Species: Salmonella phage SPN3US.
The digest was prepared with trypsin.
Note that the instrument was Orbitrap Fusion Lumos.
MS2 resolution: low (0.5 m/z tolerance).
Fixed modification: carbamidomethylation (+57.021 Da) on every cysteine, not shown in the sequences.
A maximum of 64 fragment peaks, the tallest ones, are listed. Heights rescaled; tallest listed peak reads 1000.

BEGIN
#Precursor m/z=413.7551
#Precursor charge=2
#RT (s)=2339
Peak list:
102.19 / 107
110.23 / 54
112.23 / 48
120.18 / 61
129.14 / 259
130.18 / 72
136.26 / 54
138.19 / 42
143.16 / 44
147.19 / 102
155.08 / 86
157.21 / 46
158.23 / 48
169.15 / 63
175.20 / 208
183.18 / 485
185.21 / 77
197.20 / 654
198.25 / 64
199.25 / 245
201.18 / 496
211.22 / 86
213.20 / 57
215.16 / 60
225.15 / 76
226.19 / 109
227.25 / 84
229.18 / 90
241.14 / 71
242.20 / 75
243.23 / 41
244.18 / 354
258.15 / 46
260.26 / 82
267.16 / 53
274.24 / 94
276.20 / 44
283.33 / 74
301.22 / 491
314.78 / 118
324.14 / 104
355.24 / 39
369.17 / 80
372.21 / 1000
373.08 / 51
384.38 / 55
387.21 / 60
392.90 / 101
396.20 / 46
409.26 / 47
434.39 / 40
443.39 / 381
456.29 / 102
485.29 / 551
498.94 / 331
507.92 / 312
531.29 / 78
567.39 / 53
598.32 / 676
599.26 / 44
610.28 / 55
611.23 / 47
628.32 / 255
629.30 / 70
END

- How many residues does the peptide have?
  8 residues long.

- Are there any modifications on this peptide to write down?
  None to report.

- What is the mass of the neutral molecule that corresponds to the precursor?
  It comes to 825.496 Da, via (m/z − 1.00728) × 2.

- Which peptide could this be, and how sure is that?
  EVLIAGPK (0.99)

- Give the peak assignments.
  a(1) 102.19
y(1)-H2O 129.14
y(1) 147.19
a(2) 201.18
b(2)-H2O 211.22
y(2)-H2O 226.19
b(2) 229.18
y(2) 244.18
y(3) 301.22
b(3)-H2O 324.14
y(4)-NH3 355.24
y(4) 372.21
y(4) iso1 373.08
y(5) 485.29
y(6) 598.32
y(6) iso1 599.26

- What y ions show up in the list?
  y1, y2, y3, y4, y5 and y6.